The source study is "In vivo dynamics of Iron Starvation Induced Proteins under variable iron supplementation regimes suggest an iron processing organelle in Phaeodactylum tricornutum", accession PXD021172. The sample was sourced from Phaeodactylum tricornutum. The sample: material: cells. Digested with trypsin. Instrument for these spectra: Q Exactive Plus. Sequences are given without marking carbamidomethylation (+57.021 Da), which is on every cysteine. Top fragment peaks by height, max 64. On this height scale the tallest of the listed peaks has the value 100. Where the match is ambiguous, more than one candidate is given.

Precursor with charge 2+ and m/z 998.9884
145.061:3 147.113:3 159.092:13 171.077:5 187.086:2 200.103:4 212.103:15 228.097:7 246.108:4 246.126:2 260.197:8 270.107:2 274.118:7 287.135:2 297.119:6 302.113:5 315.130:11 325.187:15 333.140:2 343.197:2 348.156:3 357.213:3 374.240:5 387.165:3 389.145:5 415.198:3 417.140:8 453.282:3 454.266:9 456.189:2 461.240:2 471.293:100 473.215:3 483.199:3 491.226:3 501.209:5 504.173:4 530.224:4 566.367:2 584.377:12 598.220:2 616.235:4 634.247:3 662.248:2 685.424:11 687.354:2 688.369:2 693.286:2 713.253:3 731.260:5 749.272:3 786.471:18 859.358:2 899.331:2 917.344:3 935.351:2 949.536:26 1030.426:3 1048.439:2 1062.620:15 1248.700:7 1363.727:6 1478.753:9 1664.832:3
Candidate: SGTSWDDWLYTTLPNLK (prob. 0.99)
Mods: none; Molecular formula: C92H133N21O29; Matched intensity: 86%; Backbone bonds with an ion: 15 of 16; Stretches of unproven order: S1-G2
Peak assignments:
y4	471.293
y8	949.536
y7	786.471
internal PN	212.103
y9	1062.620
internal LPN	325.187
immonium W	159.092
y5	584.377
y6	685.424
b4-H2O	315.130
y12	1478.753
y4-NH3	454.266
internal WDD	417.140
y2	260.197
internal SW	274.118
y10	1248.700
b3-H2O	228.097
y11	1363.727
b5-H2O	501.209
internal WD	302.113
y3	374.240
b7-H2O	731.260
internal SWD	389.145
b6-H2O	616.235
internal DDWL	530.224
internal SWDD	504.173
b3	246.108
y4-H2O	453.282
b8-H2O	917.344
b2	145.061
b6	634.247
y1	147.113
b9-H2O	1030.426
y13	1664.832
internal DWL	415.198
y3-NH3	357.213
b7	749.272
b8	935.351
b9	1048.439
b4	333.140
internal SW-CO	246.126